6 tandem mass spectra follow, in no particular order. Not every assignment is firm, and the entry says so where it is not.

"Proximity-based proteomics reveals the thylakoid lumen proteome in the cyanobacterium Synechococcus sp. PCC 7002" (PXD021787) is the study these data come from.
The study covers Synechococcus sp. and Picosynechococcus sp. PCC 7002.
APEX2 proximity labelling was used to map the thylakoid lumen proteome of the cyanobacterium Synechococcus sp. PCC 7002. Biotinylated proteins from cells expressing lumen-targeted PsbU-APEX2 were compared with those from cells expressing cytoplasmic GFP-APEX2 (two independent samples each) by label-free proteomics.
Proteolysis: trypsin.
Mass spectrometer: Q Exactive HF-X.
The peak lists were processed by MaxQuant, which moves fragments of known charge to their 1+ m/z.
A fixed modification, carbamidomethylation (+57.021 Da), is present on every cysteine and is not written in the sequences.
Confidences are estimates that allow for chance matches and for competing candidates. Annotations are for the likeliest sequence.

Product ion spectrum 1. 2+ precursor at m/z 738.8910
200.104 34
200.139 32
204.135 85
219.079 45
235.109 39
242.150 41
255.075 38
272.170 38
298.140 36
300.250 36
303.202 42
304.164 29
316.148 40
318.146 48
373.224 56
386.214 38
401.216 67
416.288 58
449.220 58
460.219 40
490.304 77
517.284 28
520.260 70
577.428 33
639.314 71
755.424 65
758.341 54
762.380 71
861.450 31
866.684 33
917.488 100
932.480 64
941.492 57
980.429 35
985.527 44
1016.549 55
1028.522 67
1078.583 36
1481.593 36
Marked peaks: -
Putative IDs: unknown

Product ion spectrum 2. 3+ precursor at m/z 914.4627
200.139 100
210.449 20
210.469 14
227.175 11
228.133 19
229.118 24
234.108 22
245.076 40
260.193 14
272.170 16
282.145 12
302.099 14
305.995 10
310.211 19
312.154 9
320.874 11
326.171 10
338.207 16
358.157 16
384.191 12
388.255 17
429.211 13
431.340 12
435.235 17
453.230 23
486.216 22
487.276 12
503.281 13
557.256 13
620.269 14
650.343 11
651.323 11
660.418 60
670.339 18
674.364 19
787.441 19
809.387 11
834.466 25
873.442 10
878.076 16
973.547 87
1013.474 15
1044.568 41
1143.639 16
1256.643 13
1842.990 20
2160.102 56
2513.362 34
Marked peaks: 660.418 = y5 | 973.547 = y8 +PTD | 487.276 = y8^2+ | 1044.568 = y9 +A | 1143.639 = y10 +V | 2160.102 = y19 | 338.207 = b3 +[Gln->pyro-Glu]-QLI | 453.230 = b4 +D | 310.211 = a3 | 302.099 = int DEG | 326.171 = int DPL | 358.157 = int IDE | 429.211 = int SQNV
Putative IDs:
* [Gln->pyro-Glu]-QLIDEGTWTEISQNVAPTDPLKFR - fairly confident
PTMs: cyclisation to pyroglutamate on the N-terminus
Theoretical neutral mass: 2740.3708 Da
Explained intensity: 37%
Backbone bonds with an ion: 7 of 23

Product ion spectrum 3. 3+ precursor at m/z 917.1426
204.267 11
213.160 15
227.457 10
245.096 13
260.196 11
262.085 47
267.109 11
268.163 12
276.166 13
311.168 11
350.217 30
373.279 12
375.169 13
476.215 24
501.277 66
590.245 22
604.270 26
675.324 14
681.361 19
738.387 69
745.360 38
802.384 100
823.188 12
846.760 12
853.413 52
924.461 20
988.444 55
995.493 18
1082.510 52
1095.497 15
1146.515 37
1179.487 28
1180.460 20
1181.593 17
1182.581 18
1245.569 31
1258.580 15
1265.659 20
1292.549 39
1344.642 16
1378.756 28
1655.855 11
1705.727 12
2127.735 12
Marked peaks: 260.196 = y2 +LK | 373.279 = y3 +L | 1265.659 = y11 | 1378.756 = y12 +I | 213.160 = b2 +VL | 350.217 = b3 +H | 1095.497 = b11 | 1258.580 = b12 +Y | 681.361 = y12-NH3^2+
Putative IDs:
* VLHETGGGSEQYIIETSKGDQFLLK - fairly confident
PTMs: none
Theoretical neutral mass: 2748.3970 Da
Explained intensity: 15%
Backbone bonds with an ion: 8 of 24

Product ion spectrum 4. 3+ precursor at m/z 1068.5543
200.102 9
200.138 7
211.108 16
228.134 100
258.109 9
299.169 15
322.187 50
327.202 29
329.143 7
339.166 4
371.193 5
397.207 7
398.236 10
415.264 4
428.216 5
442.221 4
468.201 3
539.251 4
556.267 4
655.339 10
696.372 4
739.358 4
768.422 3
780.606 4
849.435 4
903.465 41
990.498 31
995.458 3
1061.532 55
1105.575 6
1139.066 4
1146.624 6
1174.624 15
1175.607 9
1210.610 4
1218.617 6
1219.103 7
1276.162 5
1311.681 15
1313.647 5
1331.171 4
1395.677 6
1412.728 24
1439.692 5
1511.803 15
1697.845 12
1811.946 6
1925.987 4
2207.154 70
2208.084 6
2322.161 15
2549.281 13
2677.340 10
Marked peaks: 322.187 = y2 +FR | 903.465 = y8 | 990.498 = y9 +S | 1061.532 = y10 +A | 1174.624 = y11 +I | 1311.681 = y12 +H | 1412.728 = y13 +T | 1511.803 = y14 +V | 849.435 = y15^2+ +W | 1925.987 = y17 +DL | 2207.154 = y20 +PAL | 2322.161 = y21 +D | 1218.617 = y22^2+ +N | 2549.281 = y23 +L | 228.134 = b2 +VQ | 327.202 = b3 +V | 398.236 = b4 +A | 655.339 = b6 +QE | 768.422 = b7 +L | 1395.677 = y13-NH3 | 1331.171 = y24-NH3^2+ | 211.108 = b2-NH3 | 1276.162 = b24-NH3^2+ | 200.138 = a2 | 200.102 = int AQ | 258.109 = int QE | 299.169 = int QVA | 329.143 = int AQE | 371.193 = int QEL | 397.207 = int DPAL | 428.216 = int VAQE | 696.372 = int PALDLW
Putative IDs:
* VQVAQELNDPALDLWVTHIASPGIQADFR - confident
PTMs: none
Theoretical neutral mass: 3202.6411 Da
Explained intensity: 84%
Backbone bonds with an ion: 17 of 28

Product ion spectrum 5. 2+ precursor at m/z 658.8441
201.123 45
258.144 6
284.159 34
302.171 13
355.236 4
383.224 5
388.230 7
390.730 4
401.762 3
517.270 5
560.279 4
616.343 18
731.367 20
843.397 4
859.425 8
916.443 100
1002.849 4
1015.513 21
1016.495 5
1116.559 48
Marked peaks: -
Putative IDs: unidentified

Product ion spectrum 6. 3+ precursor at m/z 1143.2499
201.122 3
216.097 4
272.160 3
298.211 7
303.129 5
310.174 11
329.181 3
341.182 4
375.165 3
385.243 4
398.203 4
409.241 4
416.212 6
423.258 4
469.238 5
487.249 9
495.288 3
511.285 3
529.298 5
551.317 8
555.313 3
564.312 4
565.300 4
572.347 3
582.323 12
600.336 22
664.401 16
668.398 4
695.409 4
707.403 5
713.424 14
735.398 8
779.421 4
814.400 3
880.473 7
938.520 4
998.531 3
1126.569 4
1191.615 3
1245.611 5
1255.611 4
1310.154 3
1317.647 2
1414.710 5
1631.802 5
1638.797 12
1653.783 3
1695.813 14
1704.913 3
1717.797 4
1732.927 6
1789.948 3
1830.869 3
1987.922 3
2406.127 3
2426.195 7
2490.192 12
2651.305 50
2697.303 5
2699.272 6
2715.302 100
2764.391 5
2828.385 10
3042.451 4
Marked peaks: 2715.302 = y22 | 2828.385 = y23 +L | 1414.710 = y23^2+ | 529.298 = b5 | 600.336 = b6 +A | 713.424 = b7 +L | 2697.303 = y22-H2O | 511.285 = b5-H2O | 582.323 = b6-H2O | 695.409 = b7-H2O | 555.313 = b10-NH3^2+
Putative IDs:
* TSVLQALHYLSRLANYDNSSFAHIFQFER - tentative
* TSVQLALHYLSRLANYDNSSFAHIFQFER - doubtful